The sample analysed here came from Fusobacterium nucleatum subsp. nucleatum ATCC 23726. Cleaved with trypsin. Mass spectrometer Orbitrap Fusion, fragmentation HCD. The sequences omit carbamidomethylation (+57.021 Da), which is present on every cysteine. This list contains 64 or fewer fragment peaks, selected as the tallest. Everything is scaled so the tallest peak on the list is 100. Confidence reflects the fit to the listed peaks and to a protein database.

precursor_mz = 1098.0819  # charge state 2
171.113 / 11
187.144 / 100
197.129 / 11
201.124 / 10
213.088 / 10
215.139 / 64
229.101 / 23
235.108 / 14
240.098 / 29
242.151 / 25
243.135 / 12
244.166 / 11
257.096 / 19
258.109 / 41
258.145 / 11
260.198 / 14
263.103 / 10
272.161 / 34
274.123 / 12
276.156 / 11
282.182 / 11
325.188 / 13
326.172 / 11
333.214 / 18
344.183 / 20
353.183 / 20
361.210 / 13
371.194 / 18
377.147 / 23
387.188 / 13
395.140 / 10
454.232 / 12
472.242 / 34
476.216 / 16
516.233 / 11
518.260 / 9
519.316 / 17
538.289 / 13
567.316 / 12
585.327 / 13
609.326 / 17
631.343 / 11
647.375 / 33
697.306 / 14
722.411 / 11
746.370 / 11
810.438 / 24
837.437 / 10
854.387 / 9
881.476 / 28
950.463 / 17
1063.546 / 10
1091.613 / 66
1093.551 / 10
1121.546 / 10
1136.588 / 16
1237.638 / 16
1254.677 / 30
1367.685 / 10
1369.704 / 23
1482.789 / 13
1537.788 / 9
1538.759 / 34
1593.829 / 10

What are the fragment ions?
187.14: a2, 197.13: b2-H2O, 215.14: b2, 235.11: int AY, 240.10: int EQ-H2O, 242.15: int QI, 243.14: int IE, 258.11: int EQ, 258.15: int ASV, 282.18: int PIA, 326.17: b3-H2O, 333.21: y3, 344.18: b3, 353.18: int IEQ-H2O, 371.19: int IEQ, 454.23: b4-H2O, 472.24: b4, 519.32: y5, 567.32: b5-H2O, 585.33: b5, 647.38: y7, 810.44: y8, 881.48: y9, 1091.61: y11, 1254.68: y12, 1369.70: y13, 1482.79: y14, 1593.83: y15-NH3

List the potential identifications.
#1 TIEQIQLDYPIAYGASVSVK [0.99]

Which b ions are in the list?
b2, b3, b4 and b5.